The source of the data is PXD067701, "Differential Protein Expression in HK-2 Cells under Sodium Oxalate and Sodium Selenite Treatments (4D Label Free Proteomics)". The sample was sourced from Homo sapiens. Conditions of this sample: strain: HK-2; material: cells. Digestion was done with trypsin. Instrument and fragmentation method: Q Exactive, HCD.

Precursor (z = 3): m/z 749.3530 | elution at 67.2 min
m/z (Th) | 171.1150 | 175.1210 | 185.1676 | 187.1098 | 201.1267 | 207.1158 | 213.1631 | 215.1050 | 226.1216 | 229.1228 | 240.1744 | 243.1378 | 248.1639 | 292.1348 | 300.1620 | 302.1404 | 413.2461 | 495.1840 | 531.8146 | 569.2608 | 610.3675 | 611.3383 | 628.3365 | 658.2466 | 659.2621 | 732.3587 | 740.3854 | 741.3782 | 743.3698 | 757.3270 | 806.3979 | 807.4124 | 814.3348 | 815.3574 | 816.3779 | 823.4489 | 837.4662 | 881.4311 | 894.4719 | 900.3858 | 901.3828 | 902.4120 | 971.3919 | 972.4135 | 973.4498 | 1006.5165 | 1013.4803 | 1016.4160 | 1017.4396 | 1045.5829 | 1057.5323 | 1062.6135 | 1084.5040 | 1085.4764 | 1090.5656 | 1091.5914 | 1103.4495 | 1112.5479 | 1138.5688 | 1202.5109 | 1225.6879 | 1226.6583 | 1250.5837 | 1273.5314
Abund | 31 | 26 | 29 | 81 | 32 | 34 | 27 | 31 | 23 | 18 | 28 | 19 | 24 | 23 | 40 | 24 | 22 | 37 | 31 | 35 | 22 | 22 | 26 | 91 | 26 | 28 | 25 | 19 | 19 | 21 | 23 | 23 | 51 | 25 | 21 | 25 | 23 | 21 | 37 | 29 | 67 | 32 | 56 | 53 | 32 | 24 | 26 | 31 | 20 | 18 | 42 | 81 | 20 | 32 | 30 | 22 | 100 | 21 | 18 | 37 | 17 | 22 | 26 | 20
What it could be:
* DVSLTIENTAVSDSGVYC[+57.0215]C[+57.0215]R	high, 99%
Monoisotopic mass: 2244.9991 Da; Explained intensity: 33%; Taxon: Homo sapiens; Order taken from the database: D1-V2, L4-T9
Annotation:
1103.4495 → y9
658.2466 → y4
187.1098 → a2
901.3828 → y7
814.3348 → y6
1202.5109 → y10
495.1840 → y3
1016.4160 → y8
215.1050 → b2
175.1210 → y1
740.3854 → b7-18
302.1404 → b3
611.3383 → b6-18
757.3270 → y5
1273.5314 → y11